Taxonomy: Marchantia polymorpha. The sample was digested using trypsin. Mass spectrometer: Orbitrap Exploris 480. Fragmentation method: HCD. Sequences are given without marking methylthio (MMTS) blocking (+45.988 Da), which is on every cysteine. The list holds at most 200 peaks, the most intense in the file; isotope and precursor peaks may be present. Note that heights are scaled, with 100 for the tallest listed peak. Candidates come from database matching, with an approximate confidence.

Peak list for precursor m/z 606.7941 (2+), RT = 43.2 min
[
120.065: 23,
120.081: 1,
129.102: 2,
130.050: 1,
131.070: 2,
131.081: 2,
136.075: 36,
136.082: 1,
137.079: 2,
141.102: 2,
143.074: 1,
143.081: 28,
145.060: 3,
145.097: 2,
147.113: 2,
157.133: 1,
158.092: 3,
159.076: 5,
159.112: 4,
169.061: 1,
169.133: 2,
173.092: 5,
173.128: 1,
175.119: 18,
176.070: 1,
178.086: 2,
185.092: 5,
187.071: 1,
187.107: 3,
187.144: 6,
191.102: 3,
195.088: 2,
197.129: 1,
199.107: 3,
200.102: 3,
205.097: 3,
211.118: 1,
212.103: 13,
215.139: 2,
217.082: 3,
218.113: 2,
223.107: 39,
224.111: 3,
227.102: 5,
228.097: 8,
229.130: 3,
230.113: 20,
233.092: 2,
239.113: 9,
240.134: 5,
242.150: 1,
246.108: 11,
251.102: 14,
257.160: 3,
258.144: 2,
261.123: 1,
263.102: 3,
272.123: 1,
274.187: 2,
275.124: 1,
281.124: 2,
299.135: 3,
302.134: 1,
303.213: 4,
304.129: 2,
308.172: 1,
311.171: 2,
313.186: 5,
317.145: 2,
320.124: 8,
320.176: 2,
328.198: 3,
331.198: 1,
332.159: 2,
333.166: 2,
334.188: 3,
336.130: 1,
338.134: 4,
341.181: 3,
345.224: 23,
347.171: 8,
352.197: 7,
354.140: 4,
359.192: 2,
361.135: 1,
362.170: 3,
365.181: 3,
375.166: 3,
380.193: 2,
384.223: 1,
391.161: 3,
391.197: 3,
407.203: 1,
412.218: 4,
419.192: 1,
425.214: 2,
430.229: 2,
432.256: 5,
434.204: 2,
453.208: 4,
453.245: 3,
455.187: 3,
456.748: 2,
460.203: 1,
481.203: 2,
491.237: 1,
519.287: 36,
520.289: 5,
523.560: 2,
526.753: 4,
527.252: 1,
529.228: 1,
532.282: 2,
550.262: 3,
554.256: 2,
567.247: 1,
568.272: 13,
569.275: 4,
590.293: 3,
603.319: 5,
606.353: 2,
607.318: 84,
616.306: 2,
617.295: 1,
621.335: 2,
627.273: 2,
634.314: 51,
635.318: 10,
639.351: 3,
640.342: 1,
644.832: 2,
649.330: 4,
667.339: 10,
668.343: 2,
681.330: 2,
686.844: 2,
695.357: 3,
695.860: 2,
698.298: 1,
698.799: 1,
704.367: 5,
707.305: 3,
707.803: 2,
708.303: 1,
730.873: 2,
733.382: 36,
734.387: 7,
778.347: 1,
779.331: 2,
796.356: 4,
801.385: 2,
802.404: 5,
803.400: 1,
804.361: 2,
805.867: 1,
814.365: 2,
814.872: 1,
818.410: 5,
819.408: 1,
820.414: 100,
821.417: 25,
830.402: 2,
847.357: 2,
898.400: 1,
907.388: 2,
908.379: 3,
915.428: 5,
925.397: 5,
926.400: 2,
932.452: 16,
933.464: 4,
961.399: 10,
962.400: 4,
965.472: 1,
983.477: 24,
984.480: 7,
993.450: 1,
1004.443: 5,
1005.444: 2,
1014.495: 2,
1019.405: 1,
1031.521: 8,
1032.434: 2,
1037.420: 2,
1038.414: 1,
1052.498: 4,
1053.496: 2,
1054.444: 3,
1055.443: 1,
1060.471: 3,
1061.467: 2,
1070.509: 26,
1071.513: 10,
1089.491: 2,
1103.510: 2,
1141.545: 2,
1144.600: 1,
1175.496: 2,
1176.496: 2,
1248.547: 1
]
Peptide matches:
1. AASYSVDSSAVR, 99%
Modified residues: none | Mass error: -3.8 ppm | Backbone bonds with an ion: 11 of 11 | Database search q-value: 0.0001 | Neutral mass: 1211.574 Da
Fragment assignments: 175.119 is y1 +R, 274.187 is y2 +V, 345.224 is y3 +A, 432.256 is y4 +S, 519.287 is y5 +S, 634.314 is y6 +D, 733.382 is y7 +V, 820.414 is y8 +S, 983.477 is y9 +Y, 1070.509 is y10 +S, 1141.545 is y11 +A, 143.081 is b2 +AA, 230.113 is b3 +S, 158.092 is y1-NH3, 257.160 is y2-NH3, 328.198 is y3-NH3, 616.306 is y6-H2O, 802.404 is y8-H2O, 965.472 is y9-H2O, 1052.498 is y10-H2O, 526.753 is y10-H2O++, 212.103 is b3-H2O, 375.166 is b4-H2O, 131.081 is internal AS-CO, 159.076 is internal AS, 159.112 is internal SV-CO, 187.107 is internal SV, 223.107 is internal SY-CO, 228.097 is internal SSA-H2O, 233.092 is internal SY-H2O, 240.134 is internal SAV-H2O, 246.108 is internal SSA, 251.102 is internal SY, 258.144 is internal SAV, 302.134 is internal SVD, 320.124 is internal SYS-H2O, 338.134 is internal SYS, 361.135 is internal DSSA, 136.075 is immonium Y, 137.079 is immonium Y 13C, 224.111 is internal SY-CO 13C, 520.289 is y5 13C, 527.252 is y10-H2O++ 13C, 635.318 is y6 13C, 734.387 is y7 13C, 803.400 is y8-H2O 13C, 821.417 is y8 13C, 984.480 is y9 13C, 1053.496 is y10-H2O 13C, 1071.513 is y10 13C